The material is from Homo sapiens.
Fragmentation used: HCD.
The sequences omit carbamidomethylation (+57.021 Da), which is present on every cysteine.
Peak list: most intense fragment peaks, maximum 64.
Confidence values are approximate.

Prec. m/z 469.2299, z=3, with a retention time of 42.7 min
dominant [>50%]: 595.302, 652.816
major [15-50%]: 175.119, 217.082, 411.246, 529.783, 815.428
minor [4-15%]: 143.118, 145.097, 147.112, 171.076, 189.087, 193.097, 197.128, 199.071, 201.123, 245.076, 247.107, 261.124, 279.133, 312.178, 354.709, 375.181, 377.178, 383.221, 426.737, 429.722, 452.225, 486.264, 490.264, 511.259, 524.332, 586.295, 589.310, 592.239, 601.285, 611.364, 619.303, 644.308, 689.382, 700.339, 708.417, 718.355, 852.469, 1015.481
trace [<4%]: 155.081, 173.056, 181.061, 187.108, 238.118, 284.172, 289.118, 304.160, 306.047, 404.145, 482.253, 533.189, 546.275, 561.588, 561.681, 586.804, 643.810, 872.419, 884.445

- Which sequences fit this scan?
  TDMSRPVELSDR
Confidence in the match: almost certain
Other contenders: none in contention

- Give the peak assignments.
  175.12 -> y1 | 377.18 -> y3 | 490.26 -> y4 | 619.30 -> y5 | 815.43 -> y7 | 486.26 -> y8++ | 529.78 -> y9++ | 595.30 -> y10++ | 652.82 -> y11++ | 217.08 -> b2 | 586.30 -> y10-H2O++ | 643.81 -> y11-H2O++ | 644.31 -> y11-NH3++ | 199.07 -> b2-H2O | 189.09 -> a2 | 197.13 -> int. PV | 201.12 -> int. LS | 375.18 -> int. MSR

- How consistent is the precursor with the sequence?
  Expected m/z 469.2295; deviation +0.8 ppm.

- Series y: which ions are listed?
  y1, y3, y4, y5, y7, y8, y9, y10 and y11.

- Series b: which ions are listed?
  b2.